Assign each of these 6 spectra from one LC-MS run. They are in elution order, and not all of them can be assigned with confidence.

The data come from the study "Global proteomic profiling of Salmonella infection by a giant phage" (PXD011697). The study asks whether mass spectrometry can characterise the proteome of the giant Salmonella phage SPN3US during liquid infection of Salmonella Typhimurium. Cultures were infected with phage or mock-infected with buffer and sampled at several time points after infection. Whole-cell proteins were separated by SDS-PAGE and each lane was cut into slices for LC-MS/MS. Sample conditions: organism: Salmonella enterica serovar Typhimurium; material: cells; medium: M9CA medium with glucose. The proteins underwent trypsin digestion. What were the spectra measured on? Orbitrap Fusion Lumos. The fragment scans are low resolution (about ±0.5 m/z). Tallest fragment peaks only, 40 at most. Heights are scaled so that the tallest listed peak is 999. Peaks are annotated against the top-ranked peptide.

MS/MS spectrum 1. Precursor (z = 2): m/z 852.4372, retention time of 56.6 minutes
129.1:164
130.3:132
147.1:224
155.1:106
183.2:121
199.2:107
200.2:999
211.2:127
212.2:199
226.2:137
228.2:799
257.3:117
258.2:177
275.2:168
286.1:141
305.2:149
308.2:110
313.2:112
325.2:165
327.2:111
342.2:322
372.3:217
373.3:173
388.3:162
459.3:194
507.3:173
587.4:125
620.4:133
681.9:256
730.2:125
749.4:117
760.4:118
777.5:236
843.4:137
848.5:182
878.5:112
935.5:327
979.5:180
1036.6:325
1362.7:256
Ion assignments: 200.2 -> a2, 228.2 -> b2, 935.5 -> y8, 1036.6 -> y9, 342.2 -> b3, 681.9 -> y12(2+), 1362.7 -> y12, 777.5 -> y6, 147.1 -> y1, 459.3 -> y4, 848.5 -> y7, 258.2 -> y2-NH3, 275.2 -> y2, 325.2 -> b3-NH3, 129.1 -> y1-H2O, 388.3 -> y3, 843.4 -> p-H2O(2+), 211.2 -> b2-NH3, 587.4 -> y5, 760.4 -> y6-NH3, 257.3 -> y2-H2O
Best match: NINPTQTSAW[Trp->Kynurenin]QALQK
Estimated probability: 0.90
Matched intensity: 68%
Backbone bonds with an ion: 11 of 14
Residues the ladder does not order: N1-I2, P4-Q6

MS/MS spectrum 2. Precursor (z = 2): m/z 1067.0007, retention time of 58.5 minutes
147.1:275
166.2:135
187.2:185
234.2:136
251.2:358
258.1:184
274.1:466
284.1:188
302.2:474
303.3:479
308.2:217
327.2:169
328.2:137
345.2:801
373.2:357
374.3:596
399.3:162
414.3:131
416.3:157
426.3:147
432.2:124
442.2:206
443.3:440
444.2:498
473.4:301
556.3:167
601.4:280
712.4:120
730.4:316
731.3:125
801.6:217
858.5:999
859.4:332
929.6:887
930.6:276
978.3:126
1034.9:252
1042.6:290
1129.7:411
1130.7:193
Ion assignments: 858.5 -> y9, 929.6 -> y10, 374.3 -> y4, 444.2 -> b5, 303.3 -> y3, 302.2 -> b3, 274.1 -> a3, 1129.7 -> y12, 373.2 -> b4, 859.4 -> y9 iso1, 730.4 -> y7, 473.4 -> y5, 1042.6 -> y11, 601.4 -> y6, 930.6 -> y10 iso1, 147.1 -> y1, 801.6 -> y8, 1130.7 -> y12 iso1, 284.1 -> b3-H2O, 187.2 -> b2, 556.3 -> y12-H2O(2+), 416.3 -> a5, 426.3 -> b5-H2O, 731.3 -> y7 iso1, 712.4 -> y7-H2O
Best match: VSDAASN[Deamidated]DNESLAGAEQVAGVK
Estimated probability: 0.55
Other candidates: VSDAASNDN[Deamidated]ESLAGAEQVAGVK (confidence 0.40)

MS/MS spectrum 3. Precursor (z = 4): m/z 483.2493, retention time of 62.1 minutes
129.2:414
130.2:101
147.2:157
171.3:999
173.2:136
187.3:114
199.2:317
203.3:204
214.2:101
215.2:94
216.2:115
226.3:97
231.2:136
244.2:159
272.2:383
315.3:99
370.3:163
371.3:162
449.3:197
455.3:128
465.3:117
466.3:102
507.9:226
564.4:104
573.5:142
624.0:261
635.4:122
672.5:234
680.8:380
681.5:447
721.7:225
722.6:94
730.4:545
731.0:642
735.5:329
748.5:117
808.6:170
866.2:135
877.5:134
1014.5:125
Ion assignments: 171.3 -> a2, 730.4 -> y13(2+), 129.2 -> y1-H2O, 680.8 -> y12(2+), 199.2 -> b2, 624.0 -> y11(2+), 507.9 -> y9(2+), 449.3 -> y4, 808.6 -> y15(2+), 147.2 -> y1, 573.5 -> y10(2+), 866.2 -> y16(2+), 877.5 -> y8, 1014.5 -> y9, 635.4 -> y6, 748.5 -> y7, 564.4 -> y5
Best match: VVDGVVNTMHEIADSSKK isolated at M+1
Estimated probability: 0.99
Matched intensity: 51%
Backbone bonds with an ion: 13 of 17
Residues the ladder does not order: G4-V5, S15-K17

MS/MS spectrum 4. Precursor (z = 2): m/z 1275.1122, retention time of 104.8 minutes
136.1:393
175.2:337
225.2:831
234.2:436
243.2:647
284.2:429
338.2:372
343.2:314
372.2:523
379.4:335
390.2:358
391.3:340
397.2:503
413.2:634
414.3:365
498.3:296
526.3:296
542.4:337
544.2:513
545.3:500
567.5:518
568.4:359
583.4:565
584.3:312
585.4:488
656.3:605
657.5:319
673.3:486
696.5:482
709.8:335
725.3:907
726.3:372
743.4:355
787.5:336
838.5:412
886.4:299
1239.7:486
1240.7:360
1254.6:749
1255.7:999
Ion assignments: 725.3 -> b7-H2O, 225.2 -> b2-H2O, 1254.6 -> y12, 243.2 -> b2, 656.3 -> b6, 583.4 -> y5, 585.4 -> b5, 696.5 -> y6, 838.5 -> b8-H2O, 136.1 -> immonium Y, 338.2 -> b3-H2O, 726.3 -> b7-H2O iso1, 743.4 -> b7, 175.2 -> y1, 379.4 -> y3, 657.5 -> b6 iso1, 526.3 -> y4
Best match: [Acetyl]-LSLNDASLFYEPESSSALGFGFR
Estimated probability: 0.40

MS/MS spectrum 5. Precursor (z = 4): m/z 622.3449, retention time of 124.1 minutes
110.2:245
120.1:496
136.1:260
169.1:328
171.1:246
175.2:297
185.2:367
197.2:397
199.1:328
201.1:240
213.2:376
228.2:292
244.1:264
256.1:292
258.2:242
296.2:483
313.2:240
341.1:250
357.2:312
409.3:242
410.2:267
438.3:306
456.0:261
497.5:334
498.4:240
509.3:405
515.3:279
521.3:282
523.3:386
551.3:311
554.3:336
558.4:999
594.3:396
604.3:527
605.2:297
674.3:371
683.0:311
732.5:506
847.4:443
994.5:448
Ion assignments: 732.5 -> y12(2+), 120.1 -> immonium F, 994.5 -> y8, 847.4 -> y7, 213.2 -> y3(2+), 554.3 -> y4, 683.0 -> y11(2+), 175.2 -> y1, 256.1 -> b3-H2O, 515.3 -> b6, 110.2 -> immonium H, 258.2 -> b6(2+)
Best match: ASDGALPVVIVVQEIFGVHEHIR isolated at M+1
Estimated probability: 0.90
Matched intensity: 31%
Backbone bonds with an ion: 8 of 22
Residues the ladder does not order: A1-L6, P7-V11, Q13-I15, G17-H19, H21-I22

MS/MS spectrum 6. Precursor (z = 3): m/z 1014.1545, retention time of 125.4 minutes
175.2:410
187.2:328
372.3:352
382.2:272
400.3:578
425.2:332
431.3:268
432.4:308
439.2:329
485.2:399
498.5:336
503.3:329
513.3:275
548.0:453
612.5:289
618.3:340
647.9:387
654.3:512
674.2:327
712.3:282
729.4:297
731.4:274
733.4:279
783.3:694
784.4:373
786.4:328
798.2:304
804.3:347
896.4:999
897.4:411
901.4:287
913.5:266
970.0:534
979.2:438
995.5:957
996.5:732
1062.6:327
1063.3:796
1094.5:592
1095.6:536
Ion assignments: 896.4 -> y7, 995.5 -> y8, 996.5 -> y8 iso1, 783.3 -> y6, 1094.5 -> y9, 970.0 -> y18(2+), 654.3 -> y5, 548.0 -> y9(2+), 897.4 -> y7 iso1, 175.2 -> y1, 485.2 -> b6-H2O, 784.4 -> y6 iso1, 804.3 -> b9, 618.3 -> b7, 498.5 -> y8(2+), 425.2 -> y3, 503.3 -> b6, 1062.6 -> y20(2+), 798.2 -> y15(2+), 733.4 -> b8
Best match: MGGGSLDDALGELETGSADAVVVLENDLHR
Estimated probability: 0.90
Matched intensity: 57%
Backbone bonds with an ion: 14 of 29
Residues the ladder does not order: M1-L6, G11-E12, L13-T15, G16-V21, N26-D27, L28-H29